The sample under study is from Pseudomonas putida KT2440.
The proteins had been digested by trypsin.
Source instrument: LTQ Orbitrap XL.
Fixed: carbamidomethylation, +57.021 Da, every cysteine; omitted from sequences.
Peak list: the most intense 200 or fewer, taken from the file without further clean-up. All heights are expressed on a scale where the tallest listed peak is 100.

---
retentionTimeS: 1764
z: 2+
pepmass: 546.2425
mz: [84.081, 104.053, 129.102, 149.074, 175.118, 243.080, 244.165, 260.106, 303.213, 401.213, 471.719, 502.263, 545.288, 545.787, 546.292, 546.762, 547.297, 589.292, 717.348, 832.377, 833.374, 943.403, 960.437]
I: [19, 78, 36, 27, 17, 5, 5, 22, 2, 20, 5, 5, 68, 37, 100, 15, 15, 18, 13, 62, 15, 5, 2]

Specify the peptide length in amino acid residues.
Peptide length = 9 residues.

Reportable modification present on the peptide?
None to report.

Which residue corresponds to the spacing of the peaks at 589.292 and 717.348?
The gap amounts to 128.056; the matching residue is glutamine (Q) at residue mass 128.059.

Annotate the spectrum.
- y1 +R, 175.12
- y3 +PE, 401.21
- y4 +T, 502.26
- y5 +S, 589.29
- y6 +Q, 717.35
- y7 +D, 832.38
- y8 +Q, 960.44
- b2 +MQ, 260.11
- y8-NH3, 943.40
- y8-H2O(2+), 471.72
- b2-NH3, 243.08
- immonium M, 104.05
- y7+i, 833.37

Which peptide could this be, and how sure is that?
MQDQSTPER
P(correct): 99%

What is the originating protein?
Aromatic amino acid transport protein (aroP-I, Q88PC3), residues 1 to 9.

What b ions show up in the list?
b2.

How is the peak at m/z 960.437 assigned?
That's y8 at m/z 960.437, in other words the last 8 residues (QDQSTPER), charge 1+.